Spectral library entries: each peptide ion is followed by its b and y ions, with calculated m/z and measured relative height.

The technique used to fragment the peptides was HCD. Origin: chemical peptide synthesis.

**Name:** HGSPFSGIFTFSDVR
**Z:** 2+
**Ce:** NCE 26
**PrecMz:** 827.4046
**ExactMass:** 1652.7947
m/e       height    ion
=============================
195.088   75        b2
274.187   100       y2
282.120   88        b3
686.848   12        y12++
730.364   25        y13++
871.431   12        y7
1128.568  12        y10
1372.690  75        y12
1380.622  38        b13
1459.722  25        y13
1516.743  12        y14

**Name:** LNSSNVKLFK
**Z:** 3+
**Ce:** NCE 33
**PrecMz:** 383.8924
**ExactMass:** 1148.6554
m/e       height    ion
=============================
147.113   100       y1
228.134   13        b2
294.181   77        y2
374.739   13        y6++
407.265   47        y3
418.255   27        y7++
461.771   26        y8++
535.360   58        y4
634.429   33        y5
748.472   38        y6
835.504   35        y7
922.536   12        y8

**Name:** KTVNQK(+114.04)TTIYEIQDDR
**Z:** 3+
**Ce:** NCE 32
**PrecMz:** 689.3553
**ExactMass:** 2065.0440
m/e       height    ion
=============================
175.119   18        y1
230.150   3         b2
290.146   31        y2
323.661   1         y5++
329.218   6         b3
405.173   10        y3
443.261   2         b4
469.714   2         y7++
508.280   3         b8++
533.231   31        y4
564.822   2         b9++
571.320   8         b5
646.315   45        y5
748.373   1         y11++
775.358   50        y6
813.458   7         b6
914.505   6         b7
938.421   100       y7
1015.553  8         b8
1051.505  24        y8
1128.637  7         b9
1152.553  16        y9
1253.601  8         y10

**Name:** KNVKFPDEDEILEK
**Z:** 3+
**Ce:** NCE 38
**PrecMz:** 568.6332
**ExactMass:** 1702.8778
m/e       height    ion
=============================
147.113   67        y1
276.155   55        y2
309.192   5         b5++
342.214   11        b3
389.239   100       y3
470.309   45        b4
502.324   39        y4
544.261   20        y9++
617.377   86        b5
631.366   32        y5
746.393   55        y6
829.457   15        b7
875.436   33        y7
990.463   45        y8
1087.515  24        y9

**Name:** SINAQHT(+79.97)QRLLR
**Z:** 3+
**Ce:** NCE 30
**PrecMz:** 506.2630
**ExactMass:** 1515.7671
m/e       height    ion
=============================
175.119   21        y1
201.123   50        b2
315.166   16        b3
343.227   28        y5++
386.203   9         b4
502.263   8         y7++
601.811   70        y9++
658.833   100       y10++
685.447   12        y5
866.461   7         y6

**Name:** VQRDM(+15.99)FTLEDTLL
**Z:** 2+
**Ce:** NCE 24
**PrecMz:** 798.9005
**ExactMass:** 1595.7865
m/e       height    ion
=============================
228.134   3         b2
245.186   18        y2
346.234   4         y3
384.235   3         b3
447.711   1         b7++
461.261   3         y4
499.262   1         b4
504.253   4         b8++
568.774   12        b9++
590.303   3         y5
626.287   24        b10++
646.298   5         b5
676.811   100       b11++
703.387   2         y6
733.353   19        b12++
793.366   6         b6
894.414   7         b7
1007.498  14        b8
1136.541  12        b9
1251.567  8         b10
1352.615  15        b11
1369.667  1         y11
1465.699  1         b12